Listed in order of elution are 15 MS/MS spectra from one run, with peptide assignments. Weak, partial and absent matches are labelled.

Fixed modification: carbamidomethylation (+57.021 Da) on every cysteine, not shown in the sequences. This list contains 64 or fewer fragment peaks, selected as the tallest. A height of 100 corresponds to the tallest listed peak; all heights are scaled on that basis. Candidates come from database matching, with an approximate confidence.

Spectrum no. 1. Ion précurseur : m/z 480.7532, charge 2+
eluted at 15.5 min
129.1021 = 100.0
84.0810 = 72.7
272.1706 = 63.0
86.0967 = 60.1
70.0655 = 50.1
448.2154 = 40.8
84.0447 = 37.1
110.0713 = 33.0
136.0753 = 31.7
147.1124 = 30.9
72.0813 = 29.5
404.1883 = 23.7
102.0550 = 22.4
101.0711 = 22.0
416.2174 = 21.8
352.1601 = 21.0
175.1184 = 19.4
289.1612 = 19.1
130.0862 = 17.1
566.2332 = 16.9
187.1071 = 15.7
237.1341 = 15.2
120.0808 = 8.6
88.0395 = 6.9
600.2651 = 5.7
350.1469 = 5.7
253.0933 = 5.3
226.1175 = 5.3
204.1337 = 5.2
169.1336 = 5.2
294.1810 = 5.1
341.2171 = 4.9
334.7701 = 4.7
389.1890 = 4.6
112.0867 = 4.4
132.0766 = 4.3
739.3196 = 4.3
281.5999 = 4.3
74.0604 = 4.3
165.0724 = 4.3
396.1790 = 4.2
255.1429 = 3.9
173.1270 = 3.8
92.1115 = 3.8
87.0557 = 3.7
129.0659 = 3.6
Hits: unassigned

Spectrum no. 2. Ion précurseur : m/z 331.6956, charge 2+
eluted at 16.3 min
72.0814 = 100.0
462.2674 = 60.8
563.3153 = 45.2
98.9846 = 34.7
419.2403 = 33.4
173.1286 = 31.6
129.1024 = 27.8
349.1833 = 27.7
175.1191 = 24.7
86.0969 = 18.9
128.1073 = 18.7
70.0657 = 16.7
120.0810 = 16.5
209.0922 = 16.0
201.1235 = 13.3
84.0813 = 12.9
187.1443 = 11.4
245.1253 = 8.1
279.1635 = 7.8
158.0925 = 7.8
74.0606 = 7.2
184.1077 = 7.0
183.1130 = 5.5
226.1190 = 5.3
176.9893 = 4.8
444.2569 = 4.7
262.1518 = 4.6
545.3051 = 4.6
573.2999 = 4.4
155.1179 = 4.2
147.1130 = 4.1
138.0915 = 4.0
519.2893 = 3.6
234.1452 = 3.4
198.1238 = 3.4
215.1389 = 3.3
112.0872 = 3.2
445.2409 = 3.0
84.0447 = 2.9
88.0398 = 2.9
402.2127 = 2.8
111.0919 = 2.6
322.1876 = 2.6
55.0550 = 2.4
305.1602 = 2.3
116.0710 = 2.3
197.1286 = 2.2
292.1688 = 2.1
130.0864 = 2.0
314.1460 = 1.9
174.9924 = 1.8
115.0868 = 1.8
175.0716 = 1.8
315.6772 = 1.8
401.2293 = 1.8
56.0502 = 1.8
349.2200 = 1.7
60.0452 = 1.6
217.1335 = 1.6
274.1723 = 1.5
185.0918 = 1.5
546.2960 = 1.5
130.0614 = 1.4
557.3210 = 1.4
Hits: unassigned

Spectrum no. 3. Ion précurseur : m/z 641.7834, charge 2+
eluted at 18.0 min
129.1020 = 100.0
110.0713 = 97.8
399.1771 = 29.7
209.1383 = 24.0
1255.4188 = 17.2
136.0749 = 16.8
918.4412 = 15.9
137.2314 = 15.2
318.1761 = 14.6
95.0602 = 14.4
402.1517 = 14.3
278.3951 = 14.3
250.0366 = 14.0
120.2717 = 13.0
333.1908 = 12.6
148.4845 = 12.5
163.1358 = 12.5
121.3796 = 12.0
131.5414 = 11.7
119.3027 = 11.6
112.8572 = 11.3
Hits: unknown

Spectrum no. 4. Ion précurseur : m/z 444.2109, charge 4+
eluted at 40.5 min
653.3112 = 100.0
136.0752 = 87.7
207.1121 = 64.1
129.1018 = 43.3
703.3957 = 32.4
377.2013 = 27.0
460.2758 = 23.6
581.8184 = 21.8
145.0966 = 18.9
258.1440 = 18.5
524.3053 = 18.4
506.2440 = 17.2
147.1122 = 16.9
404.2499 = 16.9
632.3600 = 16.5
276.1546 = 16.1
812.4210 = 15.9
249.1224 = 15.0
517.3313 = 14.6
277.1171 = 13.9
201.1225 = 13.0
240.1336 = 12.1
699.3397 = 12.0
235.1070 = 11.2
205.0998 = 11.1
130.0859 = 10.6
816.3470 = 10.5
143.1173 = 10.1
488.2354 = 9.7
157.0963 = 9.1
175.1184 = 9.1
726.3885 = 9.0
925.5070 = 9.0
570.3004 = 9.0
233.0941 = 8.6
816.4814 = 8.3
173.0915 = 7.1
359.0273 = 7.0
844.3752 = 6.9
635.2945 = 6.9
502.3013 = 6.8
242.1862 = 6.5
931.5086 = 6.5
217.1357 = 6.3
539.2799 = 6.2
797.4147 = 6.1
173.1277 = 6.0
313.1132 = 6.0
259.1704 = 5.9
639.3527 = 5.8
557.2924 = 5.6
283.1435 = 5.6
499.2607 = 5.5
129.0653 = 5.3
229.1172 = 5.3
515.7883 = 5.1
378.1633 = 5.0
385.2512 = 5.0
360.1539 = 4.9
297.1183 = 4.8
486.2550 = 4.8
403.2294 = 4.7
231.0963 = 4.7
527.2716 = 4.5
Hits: not identified
Seems to contain ions of: TATMLLEAHQSK, 3+, precursor 443.90. Ions: y1+ 147.11, b2+ 173.09, y4+ 499.26, y5+ 570.30, y6+ 699.34, y7+ 812.42, y8+ 925.51

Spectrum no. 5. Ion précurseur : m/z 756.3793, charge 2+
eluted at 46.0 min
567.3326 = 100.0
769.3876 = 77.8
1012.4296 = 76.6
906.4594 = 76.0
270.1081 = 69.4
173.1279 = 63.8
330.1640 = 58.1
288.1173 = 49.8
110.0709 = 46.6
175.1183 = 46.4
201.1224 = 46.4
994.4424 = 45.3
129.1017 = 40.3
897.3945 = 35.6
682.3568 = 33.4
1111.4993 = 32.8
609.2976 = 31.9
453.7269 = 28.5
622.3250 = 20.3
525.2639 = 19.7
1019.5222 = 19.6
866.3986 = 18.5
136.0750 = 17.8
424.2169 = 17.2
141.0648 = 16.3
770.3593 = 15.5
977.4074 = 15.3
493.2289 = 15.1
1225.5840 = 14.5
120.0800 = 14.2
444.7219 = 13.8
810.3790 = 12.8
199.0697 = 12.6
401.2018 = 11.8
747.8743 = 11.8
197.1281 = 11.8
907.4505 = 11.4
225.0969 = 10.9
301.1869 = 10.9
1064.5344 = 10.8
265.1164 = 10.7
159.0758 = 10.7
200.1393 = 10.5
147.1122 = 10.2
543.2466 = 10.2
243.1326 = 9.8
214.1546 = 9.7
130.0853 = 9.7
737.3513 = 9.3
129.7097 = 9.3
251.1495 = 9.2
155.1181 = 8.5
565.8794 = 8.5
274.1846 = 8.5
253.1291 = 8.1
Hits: no peptide assigned

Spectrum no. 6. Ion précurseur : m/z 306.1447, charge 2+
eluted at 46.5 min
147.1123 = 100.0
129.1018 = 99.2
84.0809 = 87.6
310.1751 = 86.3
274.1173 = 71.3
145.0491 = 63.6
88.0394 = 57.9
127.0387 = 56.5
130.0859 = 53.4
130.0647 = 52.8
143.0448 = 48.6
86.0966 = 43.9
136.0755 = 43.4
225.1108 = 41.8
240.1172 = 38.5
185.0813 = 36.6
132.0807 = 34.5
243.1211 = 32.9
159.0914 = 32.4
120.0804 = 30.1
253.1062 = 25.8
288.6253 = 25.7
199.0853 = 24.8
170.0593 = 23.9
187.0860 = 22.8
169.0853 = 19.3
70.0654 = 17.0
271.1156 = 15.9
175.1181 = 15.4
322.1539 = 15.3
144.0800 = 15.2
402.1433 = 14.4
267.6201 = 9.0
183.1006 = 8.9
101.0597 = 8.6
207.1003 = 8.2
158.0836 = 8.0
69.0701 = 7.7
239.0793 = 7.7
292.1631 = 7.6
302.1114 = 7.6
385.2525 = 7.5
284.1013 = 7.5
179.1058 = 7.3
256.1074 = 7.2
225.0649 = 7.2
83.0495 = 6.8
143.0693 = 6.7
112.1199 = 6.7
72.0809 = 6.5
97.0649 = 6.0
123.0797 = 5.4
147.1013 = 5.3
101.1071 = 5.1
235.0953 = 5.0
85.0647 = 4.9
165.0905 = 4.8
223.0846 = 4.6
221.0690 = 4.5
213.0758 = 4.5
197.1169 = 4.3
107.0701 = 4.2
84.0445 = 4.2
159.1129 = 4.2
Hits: unidentified

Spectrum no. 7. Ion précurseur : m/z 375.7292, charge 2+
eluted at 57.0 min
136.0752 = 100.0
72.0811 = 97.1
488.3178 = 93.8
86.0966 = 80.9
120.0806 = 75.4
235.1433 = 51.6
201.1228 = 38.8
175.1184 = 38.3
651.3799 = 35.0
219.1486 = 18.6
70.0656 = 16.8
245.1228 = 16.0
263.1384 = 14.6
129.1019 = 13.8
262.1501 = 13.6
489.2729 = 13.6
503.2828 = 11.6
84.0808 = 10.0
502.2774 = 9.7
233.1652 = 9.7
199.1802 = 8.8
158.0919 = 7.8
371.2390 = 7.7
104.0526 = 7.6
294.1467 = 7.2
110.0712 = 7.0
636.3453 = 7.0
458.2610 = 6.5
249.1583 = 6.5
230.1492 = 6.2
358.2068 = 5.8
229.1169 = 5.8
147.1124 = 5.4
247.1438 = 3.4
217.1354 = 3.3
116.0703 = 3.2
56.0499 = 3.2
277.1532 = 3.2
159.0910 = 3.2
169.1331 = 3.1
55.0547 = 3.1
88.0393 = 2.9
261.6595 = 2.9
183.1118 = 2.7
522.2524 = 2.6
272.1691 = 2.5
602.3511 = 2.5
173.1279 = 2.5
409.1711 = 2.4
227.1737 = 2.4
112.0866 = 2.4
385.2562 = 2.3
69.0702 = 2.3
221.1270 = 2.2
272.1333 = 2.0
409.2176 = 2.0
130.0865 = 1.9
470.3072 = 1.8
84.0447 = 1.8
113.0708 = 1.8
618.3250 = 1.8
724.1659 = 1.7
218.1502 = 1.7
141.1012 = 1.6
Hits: no peptide assigned

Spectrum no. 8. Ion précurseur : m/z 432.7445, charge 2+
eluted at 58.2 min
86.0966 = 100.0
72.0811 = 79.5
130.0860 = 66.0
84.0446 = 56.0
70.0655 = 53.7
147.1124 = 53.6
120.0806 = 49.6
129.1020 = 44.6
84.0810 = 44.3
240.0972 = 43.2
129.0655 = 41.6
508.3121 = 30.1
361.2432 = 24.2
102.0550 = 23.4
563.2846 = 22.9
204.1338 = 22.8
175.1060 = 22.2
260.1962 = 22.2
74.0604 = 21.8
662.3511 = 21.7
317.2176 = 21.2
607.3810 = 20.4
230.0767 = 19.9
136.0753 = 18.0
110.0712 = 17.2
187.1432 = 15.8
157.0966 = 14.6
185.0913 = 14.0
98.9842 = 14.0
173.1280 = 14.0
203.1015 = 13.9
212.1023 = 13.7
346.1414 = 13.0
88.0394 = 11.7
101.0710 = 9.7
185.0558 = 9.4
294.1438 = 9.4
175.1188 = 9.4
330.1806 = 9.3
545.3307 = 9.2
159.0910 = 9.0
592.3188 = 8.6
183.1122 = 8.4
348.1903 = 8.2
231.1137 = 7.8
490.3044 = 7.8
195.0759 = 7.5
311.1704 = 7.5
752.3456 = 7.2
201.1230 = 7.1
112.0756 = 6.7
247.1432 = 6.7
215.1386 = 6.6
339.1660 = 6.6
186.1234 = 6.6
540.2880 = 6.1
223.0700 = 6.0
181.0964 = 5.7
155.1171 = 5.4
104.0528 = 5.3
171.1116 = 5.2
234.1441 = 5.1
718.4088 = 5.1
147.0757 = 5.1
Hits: {"EQVFTIK": "strong, 90%"}
Backbone bonds with an ion: 5 of 6 | From protein: ARHGDI (MEDL_63988, A0A8S3VBZ6) | Order not fixed by the main ion series: E1-Q2
Explained peaks:
72.08: imm(V)
74.06: imm(T)
84.04: imm(E-H2O)
84.08: imm(K-NH3)
86.10: imm(L/I)
101.07: imm(Q)
102.06: a1+
120.08: imm(F)
129.10: y1-H2O+
130.09: y1-NH3+
147.11: y1+
187.14: TI-CO internal
215.14: TI internal
240.10: b2-H2O+
247.14: VF internal
260.20: y2+
330.18: VFT-H2O internal
339.17: b3-H2O+
348.19: VFT internal
361.24: y3+
490.30: y4-H2O+
508.31: y4+
607.38: y5+
718.41: y6-NH3+

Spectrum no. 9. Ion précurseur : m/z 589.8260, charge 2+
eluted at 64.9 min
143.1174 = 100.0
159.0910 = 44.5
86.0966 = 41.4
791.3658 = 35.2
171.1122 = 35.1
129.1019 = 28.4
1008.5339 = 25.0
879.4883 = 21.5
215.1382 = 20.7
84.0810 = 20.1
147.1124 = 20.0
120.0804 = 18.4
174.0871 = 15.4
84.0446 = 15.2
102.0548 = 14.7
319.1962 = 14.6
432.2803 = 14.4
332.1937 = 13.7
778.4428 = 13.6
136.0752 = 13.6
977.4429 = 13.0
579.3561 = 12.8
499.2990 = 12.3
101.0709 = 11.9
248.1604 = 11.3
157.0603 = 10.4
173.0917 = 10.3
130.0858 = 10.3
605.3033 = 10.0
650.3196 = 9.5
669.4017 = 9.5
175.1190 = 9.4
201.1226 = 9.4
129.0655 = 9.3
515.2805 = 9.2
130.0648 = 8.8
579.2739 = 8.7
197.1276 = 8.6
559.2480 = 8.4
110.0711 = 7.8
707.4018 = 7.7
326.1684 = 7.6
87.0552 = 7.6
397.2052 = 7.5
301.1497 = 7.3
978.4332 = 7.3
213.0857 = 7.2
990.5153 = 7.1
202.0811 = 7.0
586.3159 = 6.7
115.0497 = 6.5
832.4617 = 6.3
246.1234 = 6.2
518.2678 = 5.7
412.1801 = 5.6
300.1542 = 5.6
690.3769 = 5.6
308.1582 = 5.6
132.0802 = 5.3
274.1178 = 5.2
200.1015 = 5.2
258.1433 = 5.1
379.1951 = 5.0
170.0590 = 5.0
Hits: no confident match

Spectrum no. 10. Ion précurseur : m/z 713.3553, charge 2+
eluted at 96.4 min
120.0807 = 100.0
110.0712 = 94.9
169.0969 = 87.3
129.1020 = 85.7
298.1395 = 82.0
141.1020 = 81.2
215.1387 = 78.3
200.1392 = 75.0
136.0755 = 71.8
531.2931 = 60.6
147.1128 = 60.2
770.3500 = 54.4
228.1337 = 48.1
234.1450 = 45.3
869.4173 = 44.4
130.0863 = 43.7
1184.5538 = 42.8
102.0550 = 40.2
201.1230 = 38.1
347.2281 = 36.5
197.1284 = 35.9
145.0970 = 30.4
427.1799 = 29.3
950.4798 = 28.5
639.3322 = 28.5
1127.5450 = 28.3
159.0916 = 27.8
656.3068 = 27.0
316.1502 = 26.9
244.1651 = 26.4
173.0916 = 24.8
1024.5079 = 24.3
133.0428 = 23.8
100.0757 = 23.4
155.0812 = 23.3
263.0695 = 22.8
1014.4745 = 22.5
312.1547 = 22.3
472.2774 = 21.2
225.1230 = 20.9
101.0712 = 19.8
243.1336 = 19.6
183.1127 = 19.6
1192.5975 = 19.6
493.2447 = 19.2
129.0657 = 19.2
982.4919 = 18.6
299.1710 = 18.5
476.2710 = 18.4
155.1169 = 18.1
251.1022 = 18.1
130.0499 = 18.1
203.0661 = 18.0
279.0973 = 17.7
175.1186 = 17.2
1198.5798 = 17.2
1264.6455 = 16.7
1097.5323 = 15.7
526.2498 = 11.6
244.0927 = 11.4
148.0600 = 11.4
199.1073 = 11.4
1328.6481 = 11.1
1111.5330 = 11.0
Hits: {"PAEIDM[+15.9949]LYELSK selected as M+1": "strong, 90%"}
Backbone bonds with an ion: 9 of 11 | Order not fixed by the main ion series: P1-A2, M6-L7
Explained peaks:
102.06: imm(E)
129.10: y1-H2O+
130.09: y1-NH3+
136.08: imm(Y)
141.10: a2+
147.11: y1+
169.10: b2+
234.15: y2+
298.14: b3+
347.23: y3+
476.27: y4+
526.25: b5+
639.33: y5+
950.48: y8-CH4SO+
1014.47: y8+

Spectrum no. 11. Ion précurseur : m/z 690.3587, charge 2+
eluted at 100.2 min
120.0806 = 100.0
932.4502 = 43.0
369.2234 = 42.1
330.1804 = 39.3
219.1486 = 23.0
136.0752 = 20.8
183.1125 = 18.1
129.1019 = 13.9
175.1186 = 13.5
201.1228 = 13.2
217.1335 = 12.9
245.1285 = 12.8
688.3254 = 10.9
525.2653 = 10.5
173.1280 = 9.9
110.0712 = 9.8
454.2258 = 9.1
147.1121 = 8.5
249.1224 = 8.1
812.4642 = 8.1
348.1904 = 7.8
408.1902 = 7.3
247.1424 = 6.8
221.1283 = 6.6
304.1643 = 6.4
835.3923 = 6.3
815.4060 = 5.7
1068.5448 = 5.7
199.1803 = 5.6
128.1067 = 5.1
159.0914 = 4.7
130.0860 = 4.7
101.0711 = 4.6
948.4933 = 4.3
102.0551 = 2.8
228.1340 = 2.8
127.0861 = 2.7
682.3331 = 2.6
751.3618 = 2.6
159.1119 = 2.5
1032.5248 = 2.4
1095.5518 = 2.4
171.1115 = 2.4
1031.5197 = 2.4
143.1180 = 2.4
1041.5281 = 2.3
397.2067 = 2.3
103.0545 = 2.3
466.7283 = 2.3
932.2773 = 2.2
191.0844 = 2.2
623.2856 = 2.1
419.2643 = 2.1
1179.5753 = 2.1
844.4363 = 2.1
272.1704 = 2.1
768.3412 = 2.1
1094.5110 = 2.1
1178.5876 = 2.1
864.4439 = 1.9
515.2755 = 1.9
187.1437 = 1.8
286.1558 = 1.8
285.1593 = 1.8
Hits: no reliable match

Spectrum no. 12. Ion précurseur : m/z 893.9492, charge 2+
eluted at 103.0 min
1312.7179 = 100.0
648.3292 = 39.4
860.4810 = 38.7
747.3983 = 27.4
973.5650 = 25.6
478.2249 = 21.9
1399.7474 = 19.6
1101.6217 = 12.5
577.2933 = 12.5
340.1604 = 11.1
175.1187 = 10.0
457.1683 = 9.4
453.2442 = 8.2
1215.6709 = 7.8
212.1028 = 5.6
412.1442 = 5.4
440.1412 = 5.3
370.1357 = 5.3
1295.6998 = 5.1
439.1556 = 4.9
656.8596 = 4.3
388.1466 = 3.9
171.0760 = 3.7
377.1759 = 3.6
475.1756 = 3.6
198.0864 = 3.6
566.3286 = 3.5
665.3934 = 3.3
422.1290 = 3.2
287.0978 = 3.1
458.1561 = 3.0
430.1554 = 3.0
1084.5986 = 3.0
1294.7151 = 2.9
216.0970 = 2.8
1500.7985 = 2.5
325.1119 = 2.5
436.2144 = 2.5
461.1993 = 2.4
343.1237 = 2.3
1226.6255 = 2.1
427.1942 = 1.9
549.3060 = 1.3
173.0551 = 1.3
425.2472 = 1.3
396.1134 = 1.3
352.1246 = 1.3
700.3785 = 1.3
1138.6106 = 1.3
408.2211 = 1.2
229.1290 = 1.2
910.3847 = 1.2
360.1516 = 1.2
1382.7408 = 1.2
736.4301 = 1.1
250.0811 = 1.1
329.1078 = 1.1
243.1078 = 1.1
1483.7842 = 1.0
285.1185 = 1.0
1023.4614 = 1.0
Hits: no reliable match

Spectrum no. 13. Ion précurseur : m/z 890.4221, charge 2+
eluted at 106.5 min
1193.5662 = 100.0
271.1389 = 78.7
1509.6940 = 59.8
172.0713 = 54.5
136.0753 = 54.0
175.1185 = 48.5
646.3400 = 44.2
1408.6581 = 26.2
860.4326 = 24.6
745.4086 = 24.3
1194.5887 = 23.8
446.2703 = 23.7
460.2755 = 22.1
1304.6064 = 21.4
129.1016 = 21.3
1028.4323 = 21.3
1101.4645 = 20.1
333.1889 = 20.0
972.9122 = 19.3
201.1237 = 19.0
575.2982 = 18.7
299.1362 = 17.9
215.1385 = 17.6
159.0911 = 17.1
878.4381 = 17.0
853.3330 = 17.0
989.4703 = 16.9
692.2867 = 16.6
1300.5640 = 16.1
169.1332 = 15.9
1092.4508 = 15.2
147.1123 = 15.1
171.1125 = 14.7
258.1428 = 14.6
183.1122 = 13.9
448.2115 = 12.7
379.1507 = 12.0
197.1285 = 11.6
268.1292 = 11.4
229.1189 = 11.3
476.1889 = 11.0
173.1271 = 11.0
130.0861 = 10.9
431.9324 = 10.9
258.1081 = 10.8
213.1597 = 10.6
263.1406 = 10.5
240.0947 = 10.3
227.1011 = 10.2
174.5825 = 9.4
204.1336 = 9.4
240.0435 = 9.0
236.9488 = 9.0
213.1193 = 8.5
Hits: unknown

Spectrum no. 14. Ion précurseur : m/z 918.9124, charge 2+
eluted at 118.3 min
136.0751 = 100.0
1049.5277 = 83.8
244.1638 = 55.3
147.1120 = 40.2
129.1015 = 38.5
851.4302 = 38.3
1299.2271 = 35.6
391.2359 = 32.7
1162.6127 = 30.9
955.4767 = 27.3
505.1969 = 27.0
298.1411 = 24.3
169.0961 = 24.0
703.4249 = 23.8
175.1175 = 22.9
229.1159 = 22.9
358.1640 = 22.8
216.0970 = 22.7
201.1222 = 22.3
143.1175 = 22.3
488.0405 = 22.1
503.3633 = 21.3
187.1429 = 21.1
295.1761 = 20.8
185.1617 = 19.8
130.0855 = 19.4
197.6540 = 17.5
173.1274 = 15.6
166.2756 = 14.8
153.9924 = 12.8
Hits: unidentified

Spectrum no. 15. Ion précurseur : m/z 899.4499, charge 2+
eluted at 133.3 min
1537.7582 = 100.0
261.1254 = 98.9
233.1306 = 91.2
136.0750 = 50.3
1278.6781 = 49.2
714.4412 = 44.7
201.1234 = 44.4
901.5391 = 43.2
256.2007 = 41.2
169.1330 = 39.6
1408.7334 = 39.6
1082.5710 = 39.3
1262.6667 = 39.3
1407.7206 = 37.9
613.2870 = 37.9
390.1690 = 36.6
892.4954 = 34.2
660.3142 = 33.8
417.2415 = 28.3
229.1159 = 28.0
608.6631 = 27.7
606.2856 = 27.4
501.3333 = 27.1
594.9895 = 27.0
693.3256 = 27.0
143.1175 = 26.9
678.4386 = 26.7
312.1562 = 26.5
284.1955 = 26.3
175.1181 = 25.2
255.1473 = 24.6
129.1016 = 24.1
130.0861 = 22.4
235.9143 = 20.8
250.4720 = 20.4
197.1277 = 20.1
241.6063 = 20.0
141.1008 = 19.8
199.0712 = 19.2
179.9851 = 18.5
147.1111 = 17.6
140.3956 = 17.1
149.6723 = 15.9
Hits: not identified

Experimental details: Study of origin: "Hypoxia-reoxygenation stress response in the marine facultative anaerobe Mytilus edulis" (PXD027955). Taxon: Mytilus edulis. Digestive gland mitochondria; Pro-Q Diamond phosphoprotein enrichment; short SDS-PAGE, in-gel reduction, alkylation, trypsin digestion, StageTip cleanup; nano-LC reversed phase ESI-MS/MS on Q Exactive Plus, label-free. Conditions of this sample: material: digestive gland mitochondria; extract: phosphoprotein enrichment; treatment: normoxic control. Protease used: trypsin.